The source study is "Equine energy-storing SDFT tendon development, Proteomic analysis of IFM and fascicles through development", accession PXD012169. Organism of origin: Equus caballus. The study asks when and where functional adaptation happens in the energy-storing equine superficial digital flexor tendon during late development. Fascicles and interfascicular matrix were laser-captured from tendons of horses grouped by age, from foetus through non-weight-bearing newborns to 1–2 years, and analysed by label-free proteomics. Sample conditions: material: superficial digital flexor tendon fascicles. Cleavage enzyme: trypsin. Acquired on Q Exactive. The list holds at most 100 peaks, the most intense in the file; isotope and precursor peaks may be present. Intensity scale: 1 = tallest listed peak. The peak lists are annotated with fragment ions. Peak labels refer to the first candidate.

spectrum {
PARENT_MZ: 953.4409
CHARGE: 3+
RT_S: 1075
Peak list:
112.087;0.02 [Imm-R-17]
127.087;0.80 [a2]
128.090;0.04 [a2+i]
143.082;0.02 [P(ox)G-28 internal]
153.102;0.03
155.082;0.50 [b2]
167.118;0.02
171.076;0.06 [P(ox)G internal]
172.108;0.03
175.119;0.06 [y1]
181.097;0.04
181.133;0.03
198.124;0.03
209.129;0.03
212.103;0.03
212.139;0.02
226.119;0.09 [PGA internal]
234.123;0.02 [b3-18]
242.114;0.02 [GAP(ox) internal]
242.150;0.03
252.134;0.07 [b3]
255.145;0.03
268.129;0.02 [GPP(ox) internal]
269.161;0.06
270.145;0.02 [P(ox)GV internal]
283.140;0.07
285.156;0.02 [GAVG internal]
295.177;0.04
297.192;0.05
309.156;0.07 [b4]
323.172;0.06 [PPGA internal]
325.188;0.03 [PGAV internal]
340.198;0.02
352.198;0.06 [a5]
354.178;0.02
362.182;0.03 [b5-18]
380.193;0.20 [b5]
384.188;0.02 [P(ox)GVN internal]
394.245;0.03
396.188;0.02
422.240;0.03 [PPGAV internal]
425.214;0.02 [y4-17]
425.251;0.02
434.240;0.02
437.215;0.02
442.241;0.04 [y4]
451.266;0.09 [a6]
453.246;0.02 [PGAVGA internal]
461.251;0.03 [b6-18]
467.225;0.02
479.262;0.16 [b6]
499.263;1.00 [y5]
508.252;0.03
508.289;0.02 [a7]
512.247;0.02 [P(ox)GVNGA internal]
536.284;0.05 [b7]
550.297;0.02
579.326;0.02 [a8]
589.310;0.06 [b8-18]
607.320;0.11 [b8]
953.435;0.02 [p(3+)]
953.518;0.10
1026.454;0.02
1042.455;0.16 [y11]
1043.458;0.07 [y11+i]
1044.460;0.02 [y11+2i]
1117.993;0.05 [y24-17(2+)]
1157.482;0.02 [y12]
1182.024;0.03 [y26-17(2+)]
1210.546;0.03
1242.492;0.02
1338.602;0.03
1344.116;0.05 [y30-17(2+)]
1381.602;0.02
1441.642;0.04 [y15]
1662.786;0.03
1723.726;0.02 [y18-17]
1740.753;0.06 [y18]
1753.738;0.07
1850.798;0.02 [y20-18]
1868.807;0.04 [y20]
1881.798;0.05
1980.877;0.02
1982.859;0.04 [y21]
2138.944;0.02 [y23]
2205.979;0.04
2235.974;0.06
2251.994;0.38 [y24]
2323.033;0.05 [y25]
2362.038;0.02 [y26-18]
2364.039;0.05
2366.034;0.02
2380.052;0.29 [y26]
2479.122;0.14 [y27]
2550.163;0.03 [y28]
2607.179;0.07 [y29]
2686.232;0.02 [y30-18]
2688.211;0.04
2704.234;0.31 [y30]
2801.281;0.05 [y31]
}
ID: GPPGAVGAP(ox)GVNGAP(ox)GEAGRDGNP(ox)GSDGPP(ox)GR [70%]; else anything else [30%]
Neutral mass: 2857.301 Da